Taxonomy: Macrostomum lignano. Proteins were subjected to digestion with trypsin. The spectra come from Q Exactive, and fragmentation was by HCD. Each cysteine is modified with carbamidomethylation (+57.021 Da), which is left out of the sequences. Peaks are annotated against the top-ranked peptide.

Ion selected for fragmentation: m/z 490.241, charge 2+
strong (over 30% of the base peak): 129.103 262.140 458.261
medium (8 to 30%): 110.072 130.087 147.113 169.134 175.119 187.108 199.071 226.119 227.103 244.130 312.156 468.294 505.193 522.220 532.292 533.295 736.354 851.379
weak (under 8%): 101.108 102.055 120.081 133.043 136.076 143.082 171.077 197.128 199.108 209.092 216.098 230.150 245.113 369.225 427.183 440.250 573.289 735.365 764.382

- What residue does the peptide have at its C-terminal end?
  Lysine (K)

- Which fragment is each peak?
  y1	147.113
y2	262.140
y4	458.261
y5	573.289
y6	736.354
y7	851.379
b2	244.130
b4	522.220
y1-18	129.103
y1-17	130.087
y2-17	245.113
y4-18	440.250
b2-18	226.119
b2-17	227.103
b4-17	505.193
a1	101.108
int. PV-28	169.134
int. PV	197.128
int. DPV	312.156
int. DPVD	427.183
immonium Y	136.076

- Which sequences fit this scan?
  {"KDYDPVDK": "99%"}